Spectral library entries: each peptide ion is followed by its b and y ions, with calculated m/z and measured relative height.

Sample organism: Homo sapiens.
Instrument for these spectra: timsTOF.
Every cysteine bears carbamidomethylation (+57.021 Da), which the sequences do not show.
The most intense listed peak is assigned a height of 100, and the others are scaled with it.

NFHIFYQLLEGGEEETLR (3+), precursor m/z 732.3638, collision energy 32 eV
389.251; 34 "y3"
399.178; 42 "b3"
445.714; 94 "y8^2"
475.730; 89 "b7^2"
510.236; 97 "y9^2"
512.262; 43 "b4"
518.293; 43 "y4"
532.272; 72 "b8^2"
566.778; 92 "y10^2"
588.814; 73 "b9^2"
623.320; 43 "y11^2"
647.336; 26 "y5"
653.335; 92 "b10^2"
659.330; 41 "b5"
681.846; 100 "b11^2"
768.881; 31 "y13^2"
776.378; 38 "y6"
822.393; 19 "b6"
833.400; 70 "y7"
839.399; 51 "b14^2"
890.421; 92 "y8"
950.452; 82 "b7"
1019.464; 28 "y9"
1063.536; 59 "b8"
1132.548; 30 "y10"
1176.620; 37 "b9"
1245.632; 33 "y11"
1305.663; 32 "b10"

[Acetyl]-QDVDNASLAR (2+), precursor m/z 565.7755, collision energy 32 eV
286.103; 63 "b2"
359.240; 44 "y3"
385.172; 50 "b3"
446.272; 25 "y4"
500.199; 32 "b4"
517.309; 83 "y5"
631.352; 76 "y6"
685.279; 22 "b6"
746.379; 100 "y7"
845.448; 39 "y8"
960.474; 48 "y9"

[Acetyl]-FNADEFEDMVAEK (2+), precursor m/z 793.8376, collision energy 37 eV
304.129; 63 "b2"
347.193; 60 "y3"
375.166; 51 "b3"
446.261; 56 "y4"
490.193; 43 "b4"
577.301; 85 "y5"
619.236; 89 "b5"
692.328; 48 "y6"
766.304; 33 "b6"
821.371; 100 "y7"
895.347; 54 "b7"
968.439; 86 "y8"
1010.374; 35 "b8"
1097.482; 20 "y9"
1141.414; 41 "b9"
1212.509; 40 "y10"
1283.546; 57 "y11"

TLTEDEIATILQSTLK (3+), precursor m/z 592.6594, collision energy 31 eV
361.245; 55 "y3"
448.277; 81 "y4"
452.279; 66 "y8^2"
560.256; 71 "b5"
576.335; 22 "y5"
689.299; 99 "b6"
689.419; 40 "y6"
730.896; 68 "y13^2"
802.383; 44 "b7"
802.503; 50 "y7"
903.551; 55 "y8"
974.468; 36 "b9"
974.588; 100 "y9"
1331.742; 61 "y12"

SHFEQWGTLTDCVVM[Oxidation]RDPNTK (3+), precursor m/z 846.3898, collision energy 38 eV
225.098; 65 "b2"
372.167; 67 "b3"
459.256; 82 "y4"
487.212; 32 "b8^2"
501.209; 100 "b4"
538.282; 53 "y9^2"
629.268; 25 "b5"
815.347; 45 "b6"
861.911; 35 "y15^2"
954.951; 30 "y16^2"
1018.980; 89 "y17^2"
1039.957; 69 "b17^2"
1083.501; 30 "y18^2"
1086.500; 69 "b9"
1145.504; 58 "b19^2"
1157.036; 64 "y19^2"
1302.575; 23 "b11"

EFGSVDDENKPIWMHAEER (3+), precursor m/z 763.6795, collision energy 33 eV
277.118; 56 "b2"
304.162; 42 "y2"
321.154; 56 "y5^2"
386.674; 47 "y6^2"
421.172; 25 "b4"
504.241; 28 "y4"
520.240; 25 "b5"
584.782; 100 "y9^2"
635.267; 51 "b6"
641.300; 25 "y5"
648.830; 31 "y10^2"
705.851; 100 "y11^2"
750.294; 38 "b7"
759.349; 43 "b13^2"
770.372; 16 "y12^2"
772.341; 36 "y6"
827.886; 9 "y13^2"
879.337; 36 "b8"
885.399; 41 "y14^2"
934.933; 12 "y15^2"
958.420; 22 "y7"
978.449; 35 "y16^2"
993.439; 13 "b17^2"
1006.960; 74 "y17^2"
1121.475; 17 "b10"
1168.557; 25 "y9"
1296.652; 16 "y10"
1648.731; 17 "b14"

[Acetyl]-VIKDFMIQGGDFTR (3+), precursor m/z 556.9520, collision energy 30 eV
390.685; 100 "y7^2"
423.235; 94 "y3"
538.262; 93 "y4"
595.283; 54 "y5"
652.305; 69 "y6"
707.843; 58 "y12^2"
764.385; 85 "y13^2"
776.401; 74 "b6"
780.363; 79 "y7"
889.485; 56 "b7"
893.448; 89 "y8"

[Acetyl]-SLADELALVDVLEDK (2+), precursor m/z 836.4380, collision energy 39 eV
243.134; 57 "b2"
262.140; 45 "y2"
314.171; 17 "b3"
391.182; 19 "y3"
429.198; 56 "b4"
504.266; 32 "y4"
558.241; 92 "b5"
603.335; 21 "y5"
671.325; 39 "b6"
718.362; 41 "y6"
742.362; 100 "b7"
817.430; 88 "y7"
855.446; 36 "b8"
930.514; 58 "y8"
954.514; 38 "b9"
1001.551; 44 "y9"
1114.635; 23 "y10"
1168.610; 15 "b11"
1243.678; 24 "y11"
1358.705; 35 "y12"
1429.742; 77 "y13"

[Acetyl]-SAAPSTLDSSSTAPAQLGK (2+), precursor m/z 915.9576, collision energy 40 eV
456.209; 100 "b5"
613.367; 71 "y6"
670.341; 48 "b7"
684.404; 33 "y7"
785.368; 51 "b8"
1046.464; 65 "b11"
1046.548; 29 "y11"
1375.706; 65 "y14"
1559.791; 31 "y16"

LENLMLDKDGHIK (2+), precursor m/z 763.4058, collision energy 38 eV
243.134; 82 "b2"
260.197; 88 "y2"
357.177; 90 "b3"
454.277; 76 "y4"
470.261; 72 "b4"
569.304; 65 "y5"
601.301; 100 "b5"
697.399; 43 "y6"
714.385; 76 "b6"
812.426; 33 "y7"
829.412; 48 "b7"
925.510; 58 "y8"
1056.551; 44 "y9"
1072.534; 36 "b9"
1283.678; 27 "y11"